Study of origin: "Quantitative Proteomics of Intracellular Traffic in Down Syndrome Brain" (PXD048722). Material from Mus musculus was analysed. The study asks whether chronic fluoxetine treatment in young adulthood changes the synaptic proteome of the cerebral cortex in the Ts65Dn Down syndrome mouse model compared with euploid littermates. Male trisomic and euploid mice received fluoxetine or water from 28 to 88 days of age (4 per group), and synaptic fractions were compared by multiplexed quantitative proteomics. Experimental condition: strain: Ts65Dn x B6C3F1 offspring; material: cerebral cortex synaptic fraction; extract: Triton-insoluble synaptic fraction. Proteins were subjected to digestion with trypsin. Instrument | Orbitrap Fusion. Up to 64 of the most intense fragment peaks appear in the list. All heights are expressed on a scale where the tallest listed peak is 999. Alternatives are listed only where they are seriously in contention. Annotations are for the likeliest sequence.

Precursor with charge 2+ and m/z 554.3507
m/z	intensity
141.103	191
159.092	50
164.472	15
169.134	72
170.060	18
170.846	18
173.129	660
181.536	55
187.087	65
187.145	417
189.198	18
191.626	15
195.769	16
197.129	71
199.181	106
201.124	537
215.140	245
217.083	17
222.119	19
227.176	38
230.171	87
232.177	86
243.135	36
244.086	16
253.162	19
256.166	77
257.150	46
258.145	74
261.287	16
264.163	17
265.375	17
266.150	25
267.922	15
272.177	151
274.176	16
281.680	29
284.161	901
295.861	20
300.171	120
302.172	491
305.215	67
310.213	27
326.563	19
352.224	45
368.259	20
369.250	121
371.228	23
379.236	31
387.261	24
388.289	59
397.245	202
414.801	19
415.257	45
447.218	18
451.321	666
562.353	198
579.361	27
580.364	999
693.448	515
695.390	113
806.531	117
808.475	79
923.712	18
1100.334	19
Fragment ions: 451.321 -> y1 +K(+304.21) | 580.364 -> y2 +E | 693.448 -> y3 +I | 806.531 -> y4 +L | 201.124 -> b2 +SL | 302.172 -> b3 +T | 415.257 -> b4 +L | 562.353 -> y2-H2O | 284.161 -> b3-H2O | 397.245 -> b4-H2O | 173.129 -> a2 | 274.176 -> a3 | 387.261 -> a4 | 187.145 -> internal-LT-CO | 197.129 -> internal-LT-H2O | 199.181 -> internal-LI-CO | 215.140 -> internal-LT | 227.176 -> internal-LI | 243.135 -> internal-IE | 305.215 -> intact tag
Match: SLTLIEK(+304.21)
Assignment confidence: 0.95
Also possible: none
PTMs: a TMTpro tag on K7 | Formula: C44[13C]7H91N9[15N]2O15 | Matched intensity: 76% | Backbone bonds with an ion: 5 of 6 | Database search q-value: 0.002 | Precursor neutral mass: 1106.687 Da